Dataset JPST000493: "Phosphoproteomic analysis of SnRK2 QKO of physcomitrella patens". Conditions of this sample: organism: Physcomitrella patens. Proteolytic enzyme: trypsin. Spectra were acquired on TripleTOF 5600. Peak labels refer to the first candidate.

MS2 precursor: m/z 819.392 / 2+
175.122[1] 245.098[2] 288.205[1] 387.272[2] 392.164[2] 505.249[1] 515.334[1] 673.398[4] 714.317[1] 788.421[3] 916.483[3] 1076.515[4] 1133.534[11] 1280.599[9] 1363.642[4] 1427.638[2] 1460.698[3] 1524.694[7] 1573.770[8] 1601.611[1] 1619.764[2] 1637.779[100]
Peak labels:
* 175.122 = y1
* 288.205 = y2
* 387.272 = y3
* 515.334 = y4
* 673.398 = y6
* 788.421 = y7
* 916.483 = y8
* 1076.515 = y9
* 1133.534 = y10
* 1280.599 = y11
* 1427.638 = y12
* 714.317 = y12^2
* 1524.694 = y13
* 505.249 = b4
* 1363.642 = y12-CH4SO
* 1460.698 = y13-CH4SO
* 1637.779 = precursor
* 392.164 = PM[Oxidation]F internal
Interpretation: LPM[Oxidation]FGC[Carbamidomethyl]QDSAQVLR (prob. 0.99)
PTMs: oxidation on M3 and carbamidomethylation on C6
Intensity explained: 92%
Backbone bonds with an ion: 12 of 13
Measured neutral mass: 1636.769 Da